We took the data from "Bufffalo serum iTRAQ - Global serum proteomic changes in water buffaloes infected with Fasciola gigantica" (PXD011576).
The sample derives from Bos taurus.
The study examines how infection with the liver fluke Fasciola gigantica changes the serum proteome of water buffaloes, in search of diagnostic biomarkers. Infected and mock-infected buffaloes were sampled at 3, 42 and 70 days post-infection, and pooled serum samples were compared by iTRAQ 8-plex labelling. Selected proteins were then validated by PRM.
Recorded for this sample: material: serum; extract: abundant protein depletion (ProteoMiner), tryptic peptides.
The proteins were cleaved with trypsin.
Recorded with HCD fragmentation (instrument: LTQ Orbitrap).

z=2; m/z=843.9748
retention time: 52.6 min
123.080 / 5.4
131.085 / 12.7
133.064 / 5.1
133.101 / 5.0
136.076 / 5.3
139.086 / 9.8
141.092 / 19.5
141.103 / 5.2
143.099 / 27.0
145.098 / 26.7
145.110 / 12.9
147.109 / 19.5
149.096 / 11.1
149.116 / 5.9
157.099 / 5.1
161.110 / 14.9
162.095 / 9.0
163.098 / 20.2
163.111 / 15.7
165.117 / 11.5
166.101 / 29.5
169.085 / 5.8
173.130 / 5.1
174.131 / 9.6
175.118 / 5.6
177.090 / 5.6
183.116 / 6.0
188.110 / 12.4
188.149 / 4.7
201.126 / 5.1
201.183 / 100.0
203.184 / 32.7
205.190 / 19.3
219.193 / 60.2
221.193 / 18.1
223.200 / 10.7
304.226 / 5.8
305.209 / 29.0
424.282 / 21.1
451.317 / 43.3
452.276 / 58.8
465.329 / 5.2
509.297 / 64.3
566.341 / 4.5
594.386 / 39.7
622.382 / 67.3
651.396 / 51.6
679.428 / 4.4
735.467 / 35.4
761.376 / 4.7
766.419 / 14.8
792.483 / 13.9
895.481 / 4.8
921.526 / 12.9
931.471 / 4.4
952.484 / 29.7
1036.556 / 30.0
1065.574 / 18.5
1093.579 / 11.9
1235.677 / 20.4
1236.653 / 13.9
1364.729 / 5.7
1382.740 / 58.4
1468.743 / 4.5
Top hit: [iTRAQ8plex]-FGLLGEDGE[Methyl]K[iTRAQ8plex] (90%)
Modifications: an iTRAQ 8-plex tag on the N-terminus, methylation on E9 and an iTRAQ 8-plex tag on K10 | Formula: C62[13C]14H123N17[15N]2O23 | Theoretical neutral mass: 1685.9450 Da | Error: -5.9 ppm | Matched intensity: 46% | Cleavages seen: 9 of 9 | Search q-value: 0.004 | Neutral mass: 1685.935 Da | Order not shown by the fragments: none
Annotated peaks:
123.080 / 5.4 = ?
131.085 / 12.7 = ?
133.064 / 5.1 = ?
133.101 / 5.0 = ?
136.076 / 5.3 = ?
139.086 / 9.8 = ?
141.092 / 19.5 = ?
141.103 / 5.2 = ?
143.099 / 27.0 = ?
145.098 / 26.7 = ?
145.110 / 12.9 = ?
147.109 / 19.5 = ?
149.096 / 11.1 = ?
149.116 / 5.9 = ?
157.099 / 5.1 = ?
161.110 / 14.9 = ?
162.095 / 9.0 = ?
163.098 / 20.2 = ?
163.111 / 15.7 = ?
165.117 / 11.5 = ?
166.101 / 29.5 = ?
169.085 / 5.8 = ?
173.130 / 5.1 = ?
174.131 / 9.6 = ?
175.118 / 5.6 = ?
177.090 / 5.6 = ?
183.116 / 6.0 = ?
188.110 / 12.4 = ?
188.149 / 4.7 = ?
201.126 / 5.1 = ?
201.183 / 100.0 = ?
203.184 / 32.7 = ?
205.190 / 19.3 = ?
219.193 / 60.2 = ?
221.193 / 18.1 = ?
223.200 / 10.7 = ?
304.226 / 5.8 = ?
305.209 / 29.0 = tag ion
424.282 / 21.1 = a1
451.317 / 43.3 = y1
452.276 / 58.8 = b1
465.329 / 5.2 = ?
509.297 / 64.3 = b2
566.341 / 4.5 = ?
594.386 / 39.7 = y2
622.382 / 67.3 = b3
651.396 / 51.6 = y3
679.428 / 4.4 = ?
735.467 / 35.4 = b4
761.376 / 4.7 = ?
766.419 / 14.8 = y4
792.483 / 13.9 = b5
895.481 / 4.8 = y5
921.526 / 12.9 = b6
931.471 / 4.4 = ?
952.484 / 29.7 = y6
1036.556 / 30.0 = b7
1065.574 / 18.5 = y7
1093.579 / 11.9 = b8
1235.677 / 20.4 = y9
1236.653 / 13.9 = b9
1364.729 / 5.7 = ?
1382.740 / 58.4 = ?
1468.743 / 4.5 = ?